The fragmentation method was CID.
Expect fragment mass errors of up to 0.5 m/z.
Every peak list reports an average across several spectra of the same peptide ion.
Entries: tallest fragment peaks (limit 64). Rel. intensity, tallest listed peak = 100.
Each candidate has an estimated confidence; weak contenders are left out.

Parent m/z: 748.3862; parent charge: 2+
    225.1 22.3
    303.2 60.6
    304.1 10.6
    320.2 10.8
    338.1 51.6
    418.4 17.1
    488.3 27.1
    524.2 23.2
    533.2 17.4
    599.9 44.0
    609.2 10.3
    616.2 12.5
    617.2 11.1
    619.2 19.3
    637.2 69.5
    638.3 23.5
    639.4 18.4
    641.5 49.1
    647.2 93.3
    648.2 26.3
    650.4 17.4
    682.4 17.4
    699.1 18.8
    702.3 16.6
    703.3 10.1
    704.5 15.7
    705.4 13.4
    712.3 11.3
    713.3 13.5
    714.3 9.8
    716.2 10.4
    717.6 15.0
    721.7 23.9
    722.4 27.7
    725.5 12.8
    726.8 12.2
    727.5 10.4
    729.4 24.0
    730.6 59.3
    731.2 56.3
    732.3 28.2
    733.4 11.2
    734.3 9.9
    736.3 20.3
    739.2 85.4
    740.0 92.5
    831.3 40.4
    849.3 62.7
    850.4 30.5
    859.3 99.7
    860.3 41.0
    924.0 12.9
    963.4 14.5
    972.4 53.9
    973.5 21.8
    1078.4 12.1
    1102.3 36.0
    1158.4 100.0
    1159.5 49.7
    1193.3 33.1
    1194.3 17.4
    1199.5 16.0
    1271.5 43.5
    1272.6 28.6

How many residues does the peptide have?
Its length is 12 residues.

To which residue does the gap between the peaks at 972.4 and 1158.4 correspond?
The spacing of 186.0 matches tryptophan (W), whose residue mass is 186.1.

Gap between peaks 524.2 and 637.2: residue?
Delta = 113.0; match: leucine or isoleucine (L/I) (residue mass 113.1).

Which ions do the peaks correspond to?
225.1 = b2, 303.2 = y2, 338.1 = b3, 524.2 = b4, 533.2 = y4, 609.2 = a5, 619.2 = b5-H2O, 637.2 = b5, 638.3 = b5 iso1, 647.2 = y5, 648.2 = y5 iso1, 739.2 = p-H2O^2, 849.3 = b7, 850.4 = b7 iso1, 859.3 = y7, 860.3 = y7 iso1, 963.4 = b8, 972.4 = y8, 973.5 = y8 iso1, 1078.4 = b9, 1158.4 = y9, 1159.5 = y9 iso1, 1271.5 = y10, 1272.6 = y10 iso1

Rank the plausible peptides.
SHIWLLVNDDQR, 0.99

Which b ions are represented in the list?
b2, b3, b4, b5, b7, b8 and b9.

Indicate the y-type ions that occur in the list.
y2, y4, y5, y7, y8, y9 and y10.

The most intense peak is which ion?
The signal at m/z 1158.4 corresponds to y9, namely the last 9 residues (WLLVNDDQR), charge 1+.